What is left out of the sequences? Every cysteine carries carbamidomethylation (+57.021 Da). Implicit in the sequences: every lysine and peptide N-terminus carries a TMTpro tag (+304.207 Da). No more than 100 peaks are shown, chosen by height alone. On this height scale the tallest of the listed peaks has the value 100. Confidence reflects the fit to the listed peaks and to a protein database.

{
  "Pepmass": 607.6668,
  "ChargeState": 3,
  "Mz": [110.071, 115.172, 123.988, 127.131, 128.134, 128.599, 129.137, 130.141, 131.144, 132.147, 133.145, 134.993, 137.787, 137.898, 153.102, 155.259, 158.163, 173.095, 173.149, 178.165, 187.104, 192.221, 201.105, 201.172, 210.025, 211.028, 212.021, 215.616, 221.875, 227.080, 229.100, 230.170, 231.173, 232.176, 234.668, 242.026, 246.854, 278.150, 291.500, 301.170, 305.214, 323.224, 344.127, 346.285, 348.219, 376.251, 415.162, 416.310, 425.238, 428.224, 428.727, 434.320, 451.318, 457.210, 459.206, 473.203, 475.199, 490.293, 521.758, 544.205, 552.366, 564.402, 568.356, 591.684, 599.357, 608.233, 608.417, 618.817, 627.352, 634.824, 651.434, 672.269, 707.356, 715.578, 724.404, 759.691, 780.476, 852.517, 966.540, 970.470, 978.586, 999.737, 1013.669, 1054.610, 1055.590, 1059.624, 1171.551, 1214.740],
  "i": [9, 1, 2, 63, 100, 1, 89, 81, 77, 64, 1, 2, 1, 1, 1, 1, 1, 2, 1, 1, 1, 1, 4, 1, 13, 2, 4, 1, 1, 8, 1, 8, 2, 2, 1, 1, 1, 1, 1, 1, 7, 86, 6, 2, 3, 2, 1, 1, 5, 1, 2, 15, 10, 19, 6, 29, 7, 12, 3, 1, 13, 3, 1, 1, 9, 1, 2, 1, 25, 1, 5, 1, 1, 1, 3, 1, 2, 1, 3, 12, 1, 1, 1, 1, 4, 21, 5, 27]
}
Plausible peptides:
* ANHPMDAEVTK [99%]
Molecular formula: C66[13C]14H131N17[15N]4O24S
Theoretical neutral mass: 1819.9748 Da
Intensity explained: 65%
Bonds covered: 10 of 10
Order not fixed by the main ion series: none
Fragment assignments:
mz,ion
110.07,H immonium
127.13,reporter ion
128.13,reporter ion
129.14,reporter ion
130.14,reporter ion
131.14,reporter ion
132.15,reporter ion
133.15,reporter ion
305.21,intact tag
344.13,internal PMD
376.25,b1
415.16,internal PMDA
428.22,b5++
451.32,y1
490.29,b2
544.21,internal PMDAE
552.37,y2
599.36,a3
627.35,b3
651.43,y3
724.40,b4
780.48,y4
966.54,y6
970.47,b6

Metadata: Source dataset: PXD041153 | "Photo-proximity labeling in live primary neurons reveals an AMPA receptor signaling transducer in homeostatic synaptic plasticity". The sample analysed here came from Rattus norvegicus. Experimental condition: material: primary neurons. Protein cleavage by trypsin. For these measurements the instrument was Orbitrap Exploris 480. Charge deconvolution was applied to those fragments whose charge was readable.